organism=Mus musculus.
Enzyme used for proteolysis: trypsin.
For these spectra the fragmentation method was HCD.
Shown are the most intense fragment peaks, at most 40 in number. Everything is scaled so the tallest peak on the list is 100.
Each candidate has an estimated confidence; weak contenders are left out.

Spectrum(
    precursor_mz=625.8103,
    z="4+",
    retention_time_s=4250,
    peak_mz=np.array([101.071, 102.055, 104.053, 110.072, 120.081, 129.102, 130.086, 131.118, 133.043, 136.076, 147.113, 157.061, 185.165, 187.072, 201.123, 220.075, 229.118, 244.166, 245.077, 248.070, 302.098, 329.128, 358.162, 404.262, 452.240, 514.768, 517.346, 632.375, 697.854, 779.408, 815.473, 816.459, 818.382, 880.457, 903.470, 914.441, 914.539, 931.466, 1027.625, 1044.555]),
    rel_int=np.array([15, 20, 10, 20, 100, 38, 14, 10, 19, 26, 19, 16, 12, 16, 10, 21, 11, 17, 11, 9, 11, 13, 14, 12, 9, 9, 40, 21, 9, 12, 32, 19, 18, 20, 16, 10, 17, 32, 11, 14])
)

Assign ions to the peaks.
147.113 [y_1 +K]; 404.262 [y_3 +RT]; 517.346 [y_4 +L]; 632.375 [y_5 +D]; 779.408 [y_6 +M[Oxidation]]; 880.457 [y_7 +T]; 248.070 [b_2 +C[Carbamidomethyl]S]; 818.382 [b_7]; 931.466 [b_8 +L]; 1044.555 [b_9 +L]; 129.102 [y_1-H2O]; 130.086 [y_1-NH3]; 816.459 [y_7-CH4SO]; 329.128 [b_3-H2O]; 914.441 [b_8-NH3]; 133.043 [a_1]; 220.075 [a_2]; 903.470 [a_8]; 187.072 [int(GE)]; 201.123 [int(SL)]; 229.118 [int(DL)]; 302.098 [int(DGE)]; 101.071 [imm. Q]; 102.055 [imm. E]; 104.053 [imm. M]; 120.081 [imm. F]

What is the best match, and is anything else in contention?
C[Carbamidomethyl]SVIRDSLLQDGEFTM[Oxidation]DLRTK
Match probability: 0.99

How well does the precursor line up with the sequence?
Calculation gives m/z 625.8097, hence an error of +0.9 ppm.

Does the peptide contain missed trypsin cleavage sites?
Number missed: 2, directly after R5 and R19.

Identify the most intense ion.
The signal at m/z 120.081 is annotated imm. F: the immonium ion of phenylalanine.